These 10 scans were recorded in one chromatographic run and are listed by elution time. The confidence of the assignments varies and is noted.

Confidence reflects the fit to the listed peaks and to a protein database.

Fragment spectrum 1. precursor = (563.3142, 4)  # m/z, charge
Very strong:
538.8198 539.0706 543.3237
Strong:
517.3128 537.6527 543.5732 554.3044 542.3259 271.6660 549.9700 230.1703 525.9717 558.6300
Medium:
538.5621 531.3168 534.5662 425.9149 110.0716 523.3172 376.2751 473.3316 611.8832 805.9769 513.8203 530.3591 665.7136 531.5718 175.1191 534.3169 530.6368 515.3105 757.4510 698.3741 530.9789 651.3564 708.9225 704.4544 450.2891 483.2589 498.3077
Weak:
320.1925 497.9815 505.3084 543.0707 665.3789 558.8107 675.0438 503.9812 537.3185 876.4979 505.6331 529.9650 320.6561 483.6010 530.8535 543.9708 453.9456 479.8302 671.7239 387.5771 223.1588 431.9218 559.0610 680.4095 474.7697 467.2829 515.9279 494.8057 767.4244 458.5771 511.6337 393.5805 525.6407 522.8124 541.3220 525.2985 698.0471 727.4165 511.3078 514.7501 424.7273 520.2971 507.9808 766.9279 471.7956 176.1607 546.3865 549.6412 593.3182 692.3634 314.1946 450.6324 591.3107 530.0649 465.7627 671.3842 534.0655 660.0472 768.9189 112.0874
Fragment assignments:
538.82	prec-H3PO4(4+)
539.07	prec-H3PO4(4+) isotope
537.65	y10(3+)
542.33	b3-H3PO4
271.67	b3-H3PO4(2+)
230.17	cleaved tag
110.07	Imm-H
376.28	y1
473.33	y2
611.88	y6(2+)
805.98	y10(2+)
530.36	y5(2+)
757.45	y9(2+)
708.92	y8(2+)
320.19	b4-H3PO4(2+)
505.31	y9(3+)
558.81	prec-H2O(4+)
320.66	b3(2+)
453.95	y7(3+)
479.83	y4(2+)
559.06	prec-NH3(4+)
680.41	y7(2+)
514.75	b7(2+)
593.32	b11(3+)
465.76	b7-H3PO4(2+)
112.09	Imm-R-NH3
Match: [TMT6plex]-RSS[Phospho]PPGHYTQK[TMT6plex]PK[TMT6plex] (0.90); alternatively [TMT6plex]-RS[Phospho]SPPGHYTQK[TMT6plex]PK[TMT6plex] (0.05)
Same sequence; the site is what is uncertain.
PTMs: a TMT 6/10/11-plex tag on the N-terminus, phosphorylation on S3, a TMT 6/10/11-plex tag on K11 and a TMT 6/10/11-plex tag on K13 | Molecular formula: C89[13C]12H164N24[15N]3O28P | Theoretical neutral mass: 2249.2290 Da | Precursor mass error: -0.6 ppm | From protein: OCIA domain-containing protein 1 (Ociad1, Q9CRD0) | Residues whose order the peaks leave open: R1-S3, Q10-K11

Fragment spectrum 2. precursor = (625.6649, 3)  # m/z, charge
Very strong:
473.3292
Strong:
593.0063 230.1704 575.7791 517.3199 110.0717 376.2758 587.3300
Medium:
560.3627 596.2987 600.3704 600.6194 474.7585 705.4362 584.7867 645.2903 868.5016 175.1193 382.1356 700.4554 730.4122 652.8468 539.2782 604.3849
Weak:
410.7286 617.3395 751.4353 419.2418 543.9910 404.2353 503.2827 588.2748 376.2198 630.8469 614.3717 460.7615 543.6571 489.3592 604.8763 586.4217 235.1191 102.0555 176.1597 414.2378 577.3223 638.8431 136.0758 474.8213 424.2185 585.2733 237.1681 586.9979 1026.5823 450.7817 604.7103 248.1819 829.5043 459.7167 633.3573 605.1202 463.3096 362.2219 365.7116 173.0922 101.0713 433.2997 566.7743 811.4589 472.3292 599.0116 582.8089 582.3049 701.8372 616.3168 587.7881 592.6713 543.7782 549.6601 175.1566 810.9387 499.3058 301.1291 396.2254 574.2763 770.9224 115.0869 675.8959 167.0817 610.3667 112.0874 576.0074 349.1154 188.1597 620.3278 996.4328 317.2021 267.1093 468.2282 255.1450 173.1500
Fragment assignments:
473.33	y2
593.01	prec-H3PO4(3+)
230.17	cleaved tag
517.32	b3
110.07	Imm-H
376.28	y1
596.30	b9-H3PO4(2+)
474.76	b7-H3PO4(2+)
645.29	b9(2+)
700.46	y4
652.85	b10-H3PO4(2+)
539.28	b8-H3PO4(2+)
410.73	b6-H3PO4(2+)
751.44	b5
404.24	b2
588.27	b8(2+)
376.22	b5(2+)
630.85	y9-H3PO4(2+)
614.37	b4
586.42	y3
235.12	internal-PH
102.06	Imm-E
237.17	y2(2+)
1026.58	y7-H3PO4
829.50	y5
459.72	b6(2+)
101.07	Imm-Q
701.84	b10(2+)
499.31	b3-H2O
317.20	b1
Match: [TMT6plex]-SSLPHS[Phospho]QENLPK[TMT6plex] (0.99)
PTMs: a TMT 6/10/11-plex tag on the N-terminus, phosphorylation on S6 and a TMT 6/10/11-plex tag on K12 | Molecular formula: C73[13C]8H134N19[15N]2O27P | Theoretical neutral mass: 1873.9705 Da | Precursor mass error: +1.3 ppm | From protein: Interferon regulatory factor 3 (Irf3, P70671) | Residues whose order the peaks leave open: none

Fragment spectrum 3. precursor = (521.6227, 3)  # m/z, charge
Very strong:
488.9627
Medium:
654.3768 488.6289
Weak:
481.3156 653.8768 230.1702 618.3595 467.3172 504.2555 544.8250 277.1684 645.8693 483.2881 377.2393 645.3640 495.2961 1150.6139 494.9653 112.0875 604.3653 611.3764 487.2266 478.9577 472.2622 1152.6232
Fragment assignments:
488.96	prec-H3PO4(3+)
481.32	b4(2+)
230.17	cleaved tag
504.26	y4-H3PO4
544.83	y7-H3PO4(2+)
377.24	b1
495.30	y6-H3PO4(2+)
112.09	Imm-R-NH3
604.37	b3
611.38	b6(2+)
Match: [TMT6plex]-FVQK[TMT6plex]PYS[Phospho]R (0.99)
PTMs: a TMT 6/10/11-plex tag on the N-terminus, a TMT 6/10/11-plex tag on K4 and phosphorylation on S7 | Molecular formula: C64[13C]8H114N15[15N]2O19P | Theoretical neutral mass: 1561.8424 Da | Precursor mass error: +2.5 ppm | From protein: Ceramide transfer protein (Cert1, Q9EQG9) | Residues whose order the peaks leave open: V2-Q3, P5-Y6, S7-R8

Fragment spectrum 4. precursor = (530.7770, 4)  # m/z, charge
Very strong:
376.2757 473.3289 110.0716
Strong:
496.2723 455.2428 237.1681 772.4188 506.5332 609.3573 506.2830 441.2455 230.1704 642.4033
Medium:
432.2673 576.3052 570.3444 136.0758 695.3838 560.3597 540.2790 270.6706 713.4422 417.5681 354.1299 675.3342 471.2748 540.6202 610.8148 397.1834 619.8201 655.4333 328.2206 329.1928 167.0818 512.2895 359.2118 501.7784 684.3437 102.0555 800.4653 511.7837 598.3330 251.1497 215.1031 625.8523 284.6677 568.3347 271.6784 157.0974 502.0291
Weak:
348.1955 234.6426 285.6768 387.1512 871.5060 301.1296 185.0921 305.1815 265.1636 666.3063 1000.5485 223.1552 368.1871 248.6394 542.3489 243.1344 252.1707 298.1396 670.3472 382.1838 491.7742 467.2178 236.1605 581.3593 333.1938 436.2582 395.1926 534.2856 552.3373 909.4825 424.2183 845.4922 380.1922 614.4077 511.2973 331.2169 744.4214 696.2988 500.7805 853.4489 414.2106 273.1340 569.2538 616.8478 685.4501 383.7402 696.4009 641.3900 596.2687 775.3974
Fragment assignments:
376.28	y1
473.33	y2
110.07	Imm-H
496.27	b2
455.24	b5(2+)
237.17	y2(2+)
772.42	b4
506.53	prec-H3PO4(4+) isotope
609.36	b3
506.28	prec-H3PO4(4+)
230.17	cleaved tag
576.31	b7(2+)
136.08	Imm-Y
675.33	b9-H2O(2+)
610.81	b8-H2O(2+)
619.82	b8(2+)
655.43	y4-H3PO4
328.22	y4-H3PO4(2+)
512.29	b6(2+) isotope
359.21	b1
684.34	b9(2+)
102.06	Imm-E
511.78	b6(2+)
251.15	internal-HL
625.85	y9-H3PO4(2+)
271.68	y3-H3PO4(2+)
871.51	y6-H3PO4
301.13	internal-YH
305.18	b3(2+)
1000.55	y7-H3PO4
223.16	internal-HL-CO
248.64	b2(2+)
542.35	y3-H3PO4
243.13	internal-LE
581.36	a3
436.26	y6-H3PO4(2+)
909.48	b5
380.19	internal-HLE
331.22	a1
744.42	a4
500.78	y7-H3PO4(2+)
414.21	internal-HLY
273.13	internal-YH-CO
775.40	b11-H3PO4(2+)
Match: [TMT6plex]-EHLYHLESELS[Phospho]PK[TMT6plex] (0.98)
PTMs: a TMT 6/10/11-plex tag on the N-terminus, phosphorylation on S11 and a TMT 6/10/11-plex tag on K13 | Molecular formula: C87[13C]8H149N20[15N]2O30P | Theoretical neutral mass: 2119.0757 Da | Precursor mass error: +1.5 ppm | From protein: MYG1 exonuclease (Myg1, Q9JK81) | Residues whose order the peaks leave open: L10-S11

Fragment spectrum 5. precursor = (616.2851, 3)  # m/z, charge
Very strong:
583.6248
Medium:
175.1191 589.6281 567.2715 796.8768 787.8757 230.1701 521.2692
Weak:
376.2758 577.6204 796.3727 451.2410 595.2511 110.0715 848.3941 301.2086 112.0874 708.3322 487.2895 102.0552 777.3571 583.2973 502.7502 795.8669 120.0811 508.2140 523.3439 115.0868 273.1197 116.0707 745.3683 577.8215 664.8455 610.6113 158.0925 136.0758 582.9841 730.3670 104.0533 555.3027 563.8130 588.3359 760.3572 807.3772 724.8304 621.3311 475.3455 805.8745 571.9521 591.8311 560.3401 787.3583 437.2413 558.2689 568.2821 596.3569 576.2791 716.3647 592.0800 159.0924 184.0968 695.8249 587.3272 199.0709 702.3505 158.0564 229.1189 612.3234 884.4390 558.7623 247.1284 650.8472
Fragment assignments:
583.62	prec-H3PO4(3+)
175.12	y1
567.27	y10-H3PO4(2+)
787.88	b12-H3PO4(2+)
230.17	cleaved tag
521.27	b7-H3PO4(2+)
451.24	b5(2+)
595.25	y5
848.39	y8-H3PO4
301.21	b1
112.09	Imm-R-NH3
708.33	y6
487.29	b2
102.06	Imm-E
777.36	y7-H3PO4
502.75	y9-H3PO4(2+)
508.21	y4
273.12	y2-NH3
745.37	b4
577.82	b8-H3PO4(2+)
664.85	b10-H3PO4(2+)
610.61	prec-NH3(3+)
158.09	y1-NH3
730.37	b11-H3PO4(2+)
104.05	Imm-M
588.34	a3
724.83	y12-H3PO4(2+)
621.33	b9-H3PO4(2+)
159.09	Imm-W
884.44	b5-NH3
Match: [TMT6plex]-AWEERAS[Phospho]LSSMDR (0.99)
PTMs: a TMT 6/10/11-plex tag on the N-terminus and phosphorylation on S7 | Molecular formula: C71[13C]4H121N21[15N]O28PS | Theoretical neutral mass: 1845.8284 Da | Precursor mass error: +2.8 ppm | From protein: Transporter (Slc6a12, Q8VCS9) | Residues whose order the peaks leave open: A6-S7, S10-D12

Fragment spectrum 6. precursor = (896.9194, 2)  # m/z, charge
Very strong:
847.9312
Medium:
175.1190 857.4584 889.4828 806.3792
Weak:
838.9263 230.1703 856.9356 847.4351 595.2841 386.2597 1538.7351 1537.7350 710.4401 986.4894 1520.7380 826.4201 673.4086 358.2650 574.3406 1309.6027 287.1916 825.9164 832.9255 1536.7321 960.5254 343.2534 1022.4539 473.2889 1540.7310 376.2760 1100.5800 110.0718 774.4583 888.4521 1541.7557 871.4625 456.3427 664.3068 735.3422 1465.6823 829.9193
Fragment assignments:
847.93	prec-H3PO4(2+)
175.12	y1
889.48	b7
806.38	y8-H3PO4
230.17	cleaved tag
595.28	y5
386.26	b2
1520.74	b14-H3PO4
673.41	b5
358.27	a2
574.34	b4
1309.60	y13-H3PO4
287.19	b1
960.53	b8
1022.45	y10-H3PO4
473.29	b3
1100.58	b10-H3PO4
774.46	b6
664.31	y6-H3PO4
735.34	y7-H3PO4
Match: [TMT6plex]-GVSTVTDAAS[Phospho]GTFDR (0.98)
PTMs: a TMT 6/10/11-plex tag on the N-terminus and phosphorylation on S10 | Molecular formula: C69[13C]4H119N19[15N]O30P | Theoretical neutral mass: 1791.8243 Da | Precursor mass error: -0.0 ppm | From protein: BCAS3 microtubule associated cell migration factor (Bcas3, Q8CCN5) | Residues whose order the peaks leave open: A9-S10, G11-D14

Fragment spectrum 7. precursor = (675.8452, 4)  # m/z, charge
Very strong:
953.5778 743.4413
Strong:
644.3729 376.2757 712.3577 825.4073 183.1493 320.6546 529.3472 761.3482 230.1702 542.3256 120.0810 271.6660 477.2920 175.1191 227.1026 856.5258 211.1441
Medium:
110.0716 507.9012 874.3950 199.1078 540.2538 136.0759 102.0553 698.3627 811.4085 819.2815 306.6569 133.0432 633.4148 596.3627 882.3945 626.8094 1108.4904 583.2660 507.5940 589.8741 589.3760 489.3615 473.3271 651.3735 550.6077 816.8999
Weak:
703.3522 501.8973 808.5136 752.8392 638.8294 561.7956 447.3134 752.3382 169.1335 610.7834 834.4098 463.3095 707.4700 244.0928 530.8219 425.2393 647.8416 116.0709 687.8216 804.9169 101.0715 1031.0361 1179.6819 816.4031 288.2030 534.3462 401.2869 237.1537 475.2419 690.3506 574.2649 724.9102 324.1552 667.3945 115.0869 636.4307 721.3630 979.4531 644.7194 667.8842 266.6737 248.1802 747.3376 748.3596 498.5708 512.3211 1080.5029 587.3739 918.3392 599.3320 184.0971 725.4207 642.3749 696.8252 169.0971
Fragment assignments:
953.58	y8
743.44	y6
644.37	y5
712.36	b11-H3PO4(2+)
825.41	b13-H3PO4(2+)
183.15	internal-PL-CO
320.65	b3(2+)
529.35	y4
761.35	b11(2+)
230.17	cleaved tag
542.33	b3-H3PO4
271.67	b3-H3PO4(2+)
477.29	y8(2+)
175.12	y1
227.10	internal-EP
856.53	y7
211.14	internal-PL
507.90	b11(3+)
874.40	b13(2+)
199.11	internal-EP-CO
540.25	b12(3+)
102.06	Imm-E
583.27	b13(3+)
752.84	b11-NH3(2+)
561.80	b8-H3PO4(2+)
752.34	b11-H2O(2+)
610.78	b8(2+)
834.41	b5
244.09	internal-DQ
425.24	internal-PLVD
647.84	b10-H3PO4(2+)
687.82	b10-H2O(2+)
101.07	Imm-Q
1031.04	y18(2+)
1179.68	y10
816.40	b5-H2O
288.20	y2
401.29	y3
237.15	b2(2+)
324.16	internal-PEP
512.32	y4-NH3
696.83	b10(2+)
Match: [TMT6plex]-SRS[Phospho]PPDRDATEPEPLVDQLIR (0.95)
PTMs: a TMT 6/10/11-plex tag on the N-terminus and phosphorylation on S3 | Molecular formula: C109[13C]4H188N32[15N]O41P | Theoretical neutral mass: 2699.3483 Da | Precursor mass error: +1.3 ppm | From protein: F-box/WD repeat-containing protein 8 (Fbxw8, Q8BIA4) | Residues whose order the peaks leave open: S1-R2, D6-D8, A9-T10

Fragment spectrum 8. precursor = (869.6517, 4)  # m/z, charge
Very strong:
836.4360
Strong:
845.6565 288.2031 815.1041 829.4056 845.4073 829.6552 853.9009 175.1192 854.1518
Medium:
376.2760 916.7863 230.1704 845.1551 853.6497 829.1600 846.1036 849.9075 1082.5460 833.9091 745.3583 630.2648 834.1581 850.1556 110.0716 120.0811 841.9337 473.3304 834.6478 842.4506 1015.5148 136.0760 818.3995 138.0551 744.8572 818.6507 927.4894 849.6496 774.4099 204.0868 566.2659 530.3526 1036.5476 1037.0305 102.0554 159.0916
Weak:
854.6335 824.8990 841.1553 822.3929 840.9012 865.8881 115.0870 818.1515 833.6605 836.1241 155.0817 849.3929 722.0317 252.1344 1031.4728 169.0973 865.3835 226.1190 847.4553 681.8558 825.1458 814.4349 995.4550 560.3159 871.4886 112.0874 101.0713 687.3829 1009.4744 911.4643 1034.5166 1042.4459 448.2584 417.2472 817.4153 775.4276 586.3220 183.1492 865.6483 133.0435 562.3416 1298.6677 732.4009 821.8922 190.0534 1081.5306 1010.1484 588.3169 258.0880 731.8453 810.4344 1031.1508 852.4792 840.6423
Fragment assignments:
845.66	prec-H3PO4(4+) 2nd isotope
288.20	y2
845.41	prec-H3PO4(4+) isotope
853.90	prec-CH4SO(4+) isotope
175.12	y1
854.15	prec-CH4SO(4+) 2nd isotope
916.79	y23(3+)
845.16	prec-H3PO4(4+)
853.65	prec-CH4SO(4+)
846.10	y21(3+)
1082.55	y18(2+)
630.26	b5-H3PO4
841.93	y13(2+)
1015.51	y8
102.06	Imm-E
159.09	Imm-W
822.39	y27(4+)
722.03	y18(3+)
865.38	prec-NH3(4+)
112.09	Imm-R-NH3
417.25	y3
586.32	y9(2+)
732.40	y6
190.05	b1
Match: [Acetyl]-M[Oxidation]NRTS[Phospho]PDSERPPASEPVWERPWSVEEIR (0.75); alternatively [Acetyl]-M[Oxidation]NRT[Phospho]SPDSERPPASEPVWERPWSVEEIR (0.10); alternatively none of these (0.15)
Same sequence; the site is what is uncertain.
From protein: WASH complex subunit 2 (Washc2, Q6PGL7)

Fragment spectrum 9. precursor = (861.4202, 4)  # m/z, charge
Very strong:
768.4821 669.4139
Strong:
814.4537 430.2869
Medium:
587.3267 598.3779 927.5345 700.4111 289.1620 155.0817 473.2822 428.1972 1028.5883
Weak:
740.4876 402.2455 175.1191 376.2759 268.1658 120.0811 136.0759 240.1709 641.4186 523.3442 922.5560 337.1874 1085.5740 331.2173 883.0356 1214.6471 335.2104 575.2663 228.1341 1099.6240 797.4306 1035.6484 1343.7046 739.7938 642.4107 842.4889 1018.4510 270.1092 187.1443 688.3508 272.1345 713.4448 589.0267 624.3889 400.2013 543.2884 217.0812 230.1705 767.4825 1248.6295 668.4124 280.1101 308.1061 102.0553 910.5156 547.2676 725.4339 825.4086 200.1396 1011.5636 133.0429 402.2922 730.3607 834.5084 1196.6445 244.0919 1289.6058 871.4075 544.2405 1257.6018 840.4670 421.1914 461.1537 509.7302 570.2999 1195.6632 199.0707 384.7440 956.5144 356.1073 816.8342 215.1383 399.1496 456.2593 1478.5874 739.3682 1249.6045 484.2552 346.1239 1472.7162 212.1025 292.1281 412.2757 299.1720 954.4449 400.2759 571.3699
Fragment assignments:
768.48	b6
669.41	b5
814.45	y7
430.29	b2
587.33	y5
598.38	b4
927.53	y8
700.41	y6
289.16	y2
155.08	internal-PG
473.28	y4
428.20	internal-PGIC[Carbamidomethyl]
1028.59	y9
740.49	a6
402.25	y3
175.12	y1
268.17	internal-VPA
120.08	Imm-F
641.42	a5
922.56	b8
331.22	b1
1214.65	y11
575.27	internal-PGIC[Carbamidomethyl]F
228.13	internal-LN
1099.62	y10
797.43	y7-NH3
1035.65	b9
1343.70	y12
187.14	internal-TL-CO
688.35	internal-PGIC[Carbamidomethyl]FL
272.13	y2-NH3
217.08	internal-SE
230.17	cleaved tag
280.11	internal-C[Carbamidomethyl]F-CO
308.11	internal-C[Carbamidomethyl]F
102.06	Imm-E
910.52	y8-NH3
200.14	internal-LN-CO
1011.56	y9-NH3
133.04	Imm-C(cam)
402.29	a2
1196.64	y11-H2O
421.19	internal-IC[Carbamidomethyl]F
461.15	internal-SEED
570.30	y5-NH3
1195.66	b10
199.07	internal-SE-H2O
215.14	internal-TL
456.26	y4-NH3
346.12	internal-SEE
412.28	b2-H2O
299.17	internal-LNA
Match: [TMT6plex]-TVPAAVPGIC[Carbamidomethyl]FLS[Phospho]GGM[Oxidation]SEEDATLNLNAINR (0.55); alternatively [TMT6plex]-TVPAAVPGIC[Carbamidomethyl]FLSGGM[Oxidation]S[Phospho]EEDATLNLNAINR (0.45)
Same sequence; the site is what is uncertain.
From protein: Fructose-bisphosphate aldolase B (Aldob, Q91Y97)

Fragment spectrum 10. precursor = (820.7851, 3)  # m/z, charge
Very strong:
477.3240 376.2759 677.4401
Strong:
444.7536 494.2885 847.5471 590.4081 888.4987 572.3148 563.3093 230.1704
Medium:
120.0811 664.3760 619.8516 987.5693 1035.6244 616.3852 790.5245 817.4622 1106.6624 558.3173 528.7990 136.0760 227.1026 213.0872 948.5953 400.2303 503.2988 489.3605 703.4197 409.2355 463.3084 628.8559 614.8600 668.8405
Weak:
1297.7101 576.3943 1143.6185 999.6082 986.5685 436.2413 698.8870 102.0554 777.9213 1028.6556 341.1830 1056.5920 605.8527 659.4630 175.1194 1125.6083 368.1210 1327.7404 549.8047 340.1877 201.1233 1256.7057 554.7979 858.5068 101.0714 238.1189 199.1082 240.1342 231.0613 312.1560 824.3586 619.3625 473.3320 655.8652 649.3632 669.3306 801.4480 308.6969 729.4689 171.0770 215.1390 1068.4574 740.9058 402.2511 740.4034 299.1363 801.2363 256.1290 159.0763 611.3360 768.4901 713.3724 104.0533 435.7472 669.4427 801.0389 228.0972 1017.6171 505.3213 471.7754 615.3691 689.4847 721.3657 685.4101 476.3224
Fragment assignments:
477.32	y2
376.28	y1
677.44	y4
847.55	y6
590.41	y3
888.50	b7
230.17	cleaved tag
987.57	b8
1035.62	y8
616.39	b4
790.52	y5
817.46	b6
1106.66	y9
948.60	y7
503.30	b3
703.42	b5
1143.62	b10-H3PO4
777.92	y13-H2O(2+)
1056.59	b9-H3PO4
368.12	internal-S[Phospho]SL
1327.74	b12-H3PO4
201.12	internal-LS
1256.71	b11-H3PO4
215.14	internal-TL
402.25	b2
159.08	internal-AS
1017.62	y8-H2O
685.41	b5-H2O
Match: [TMT6plex]-ATTLSNAVS[Phospho]SLASTGLSLTK[TMT6plex] (0.90); alternatively [TMT6plex]-ATTLSNAVSS[Phospho]LASTGLSLTK[TMT6plex] (0.10)
Same sequence; the site is what is uncertain.
PTMs: a TMT 6/10/11-plex tag on the N-terminus, phosphorylation on S9 and a TMT 6/10/11-plex tag on K20 | Molecular formula: C97[13C]8H185N24[15N]2O38P | Theoretical neutral mass: 2459.3290 Da | Precursor mass error: +1.8 ppm | From protein: Phosphatidylinositol-binding clathrin assembly protein (Picalm, Q7M6Y3) | Residues whose order the peaks leave open: A1-T2, S9-L11

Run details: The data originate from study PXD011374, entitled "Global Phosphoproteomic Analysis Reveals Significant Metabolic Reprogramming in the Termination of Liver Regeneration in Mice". Organism: Mus musculus. Liver lysed in 8 M urea, reduced, alkylated and trypsin-digested. Peptides TMT-labelled and pooled, fractionated by high-pH reverse-phase HPLC into 12 fractions, IMAC phosphopeptide enrichment, then LC-MS/MS on a Q Exactive Plus. Cleaved with trypsin. The mass spectrometer used was Q Exactive Plus, with HCD as the fragmentation method.